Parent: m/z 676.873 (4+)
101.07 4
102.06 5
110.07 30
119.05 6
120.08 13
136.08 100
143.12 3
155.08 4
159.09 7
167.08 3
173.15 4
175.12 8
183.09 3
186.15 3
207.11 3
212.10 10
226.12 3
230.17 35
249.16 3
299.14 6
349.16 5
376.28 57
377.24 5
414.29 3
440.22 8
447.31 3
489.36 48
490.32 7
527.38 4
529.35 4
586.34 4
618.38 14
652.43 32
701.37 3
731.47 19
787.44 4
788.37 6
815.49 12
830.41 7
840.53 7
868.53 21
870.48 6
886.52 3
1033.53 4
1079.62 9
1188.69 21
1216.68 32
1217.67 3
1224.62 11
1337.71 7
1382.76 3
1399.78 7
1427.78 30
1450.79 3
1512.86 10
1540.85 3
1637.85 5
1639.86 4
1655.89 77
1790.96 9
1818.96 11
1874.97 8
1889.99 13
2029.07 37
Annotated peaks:
* 376.28 = y1 +K(tmt)
* 489.36 = y2 +L
* 652.43 = y3 +Y
* 815.49 = y4 +Y
* 886.52 = y5 +A
* 377.24 = b1 +(tmt)-F
* 490.32 = b2 +I
* 618.38 = b3 +Q
* 731.47 = b4 +L
* 868.53 = b5 +H
* 1079.62 = b7 +PN
* 1216.68 = b8 +H
* 1427.78 = b10 +PN
* 1540.85 = b11 +I
* 1655.89 = b12 +D
* 1818.96 = b13 +Y
* 1889.99 = b14 +A
* 840.53 = a5
* 1188.69 = a8
* 1399.78 = a10
* 1512.86 = a11
* 1790.96 = a13
* 212.10 = PN internal
* 349.16 = HPN internal
* 440.22 = YYL internal
* 101.07 = imm. Q
* 110.07 = imm. H
* 120.08 = imm. F
* 136.08 = imm. Y
* 230.17 = cleaved tag
Top hit: (tmt)-FIQLHPNHPNIDYAYYLK(tmt) (confident)
Modified residues: a TMT 6/10/11-plex tag on the N-terminus and a TMT 6/10/11-plex tag on K18
Molecular formula: C124[13C]8H192N28[15N]2O31
Calculated monoisotopic mass: 2703.4579 Da
Intensity explained: 78%
Cleavages seen: 15 of 17
Order not shown by the fragments: P6-N7, P9-N10

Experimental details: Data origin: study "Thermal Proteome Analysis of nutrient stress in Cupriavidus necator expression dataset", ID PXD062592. Biological source: Cupriavidus necator H16. Conditions of this sample: strain: H16; material: cells. Digestion: trypsin. Measurements were performed with Q Exactive as the instrument. Multiply charged fragments may be listed at their singly charged m/z, since the data were charge-deconvoluted.